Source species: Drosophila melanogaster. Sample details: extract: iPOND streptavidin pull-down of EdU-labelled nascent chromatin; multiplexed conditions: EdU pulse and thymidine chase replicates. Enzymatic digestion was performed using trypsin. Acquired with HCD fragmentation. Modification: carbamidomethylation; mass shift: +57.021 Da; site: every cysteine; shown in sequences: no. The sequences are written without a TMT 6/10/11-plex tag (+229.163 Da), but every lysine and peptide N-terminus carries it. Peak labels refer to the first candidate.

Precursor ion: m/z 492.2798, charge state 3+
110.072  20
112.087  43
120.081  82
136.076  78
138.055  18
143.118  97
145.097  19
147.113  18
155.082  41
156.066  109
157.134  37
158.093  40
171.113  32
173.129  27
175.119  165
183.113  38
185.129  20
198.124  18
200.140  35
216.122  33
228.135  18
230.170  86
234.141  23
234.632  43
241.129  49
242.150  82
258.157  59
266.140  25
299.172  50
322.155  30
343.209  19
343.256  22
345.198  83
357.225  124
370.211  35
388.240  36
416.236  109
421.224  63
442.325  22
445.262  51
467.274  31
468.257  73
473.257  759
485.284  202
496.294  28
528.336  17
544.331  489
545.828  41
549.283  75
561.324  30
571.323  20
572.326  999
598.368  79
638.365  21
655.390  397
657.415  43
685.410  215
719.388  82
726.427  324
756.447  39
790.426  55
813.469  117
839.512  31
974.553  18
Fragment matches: y1 175.119, y2 322.155, y3 421.224, y4 549.283, y6 719.388, y7 790.426, b1 345.198, b2 416.236, b3 473.257, b4 572.326, b5 685.410, b6 756.447, b7 813.469, y1-NH3 158.093, y2-CH4SO 258.157, y3-CH4SO 357.225, y4-CH4SO 485.284, y5-CH4SO 598.368, y6-CH4SO 655.390, y7-CH4SO 726.427, y8-CH4SO 839.512, a2 388.240, a3 445.262, a4 544.331, a5 657.415, int(GL-CO) 143.118, int(IA-CO) 157.134, int(GL) 171.113, int(IA) 185.129, int(QV-CO) 200.140, int(QV) 228.135, int(LQ) 242.150, int(GLQ) 299.172, int(AGLQ) 370.211, imm. R-NH3 112.087, tag ion 230.170
What it could be:
1) DAGVIAGLQVM(ox)R (confidence 99%)
Error: -0.0 ppm
Bonds covered: 11 of 11
Protein: Endoplasmic reticulum chaperone BiP (Hsc70-3, P29844)
Organism: Drosophila melanogaster
Order not shown by the fragments: none